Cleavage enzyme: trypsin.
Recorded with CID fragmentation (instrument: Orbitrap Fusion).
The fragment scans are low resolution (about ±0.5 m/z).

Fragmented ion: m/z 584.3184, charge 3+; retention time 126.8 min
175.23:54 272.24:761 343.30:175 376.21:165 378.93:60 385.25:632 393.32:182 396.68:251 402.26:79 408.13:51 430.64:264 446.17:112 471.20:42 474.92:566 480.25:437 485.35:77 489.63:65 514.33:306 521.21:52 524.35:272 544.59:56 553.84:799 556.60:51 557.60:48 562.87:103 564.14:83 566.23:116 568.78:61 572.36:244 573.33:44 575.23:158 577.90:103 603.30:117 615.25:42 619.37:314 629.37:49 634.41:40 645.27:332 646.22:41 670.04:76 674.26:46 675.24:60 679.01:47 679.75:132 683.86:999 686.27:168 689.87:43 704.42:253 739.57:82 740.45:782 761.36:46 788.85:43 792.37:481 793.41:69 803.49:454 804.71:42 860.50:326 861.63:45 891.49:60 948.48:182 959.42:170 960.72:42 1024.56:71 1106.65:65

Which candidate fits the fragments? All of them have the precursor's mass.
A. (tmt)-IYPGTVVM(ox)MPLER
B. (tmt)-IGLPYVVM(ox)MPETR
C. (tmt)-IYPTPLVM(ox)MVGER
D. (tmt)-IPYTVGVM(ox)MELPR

Selected: D, (tmt)-IPYTVGVM(ox)MELPR. Matching the b and y ions to the spectrum gives 15 for A, 5 for B, 6 for C and 20 for D.

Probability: 0.99
Peak identities: {"175.23": "y1+", "272.24": "y2+", "343.30": "b1+", "385.25": "y3+", "396.68": "y6++", "430.64": "b6++", "446.17": "y7++", "474.92": "y8++", "480.25": "b7++", "514.33": "y4+", "524.35": "y9++", "553.84": "b8++", "575.23": "y10++ or a3+", "603.30": "b3+", "619.37": "b9++", "645.27": "y5+", "646.22": "y5+ isotope", "683.86": "b10++", "704.42": "b4+", "740.45": "b11++", "788.85": "b12++", "792.37": "y6+", "793.41": "y6+ isotope", "803.49": "b5+", "860.50": "b6+", "861.63": "b6+ isotope", "891.49": "y7+", "948.48": "y8+", "1106.65": "b8+"}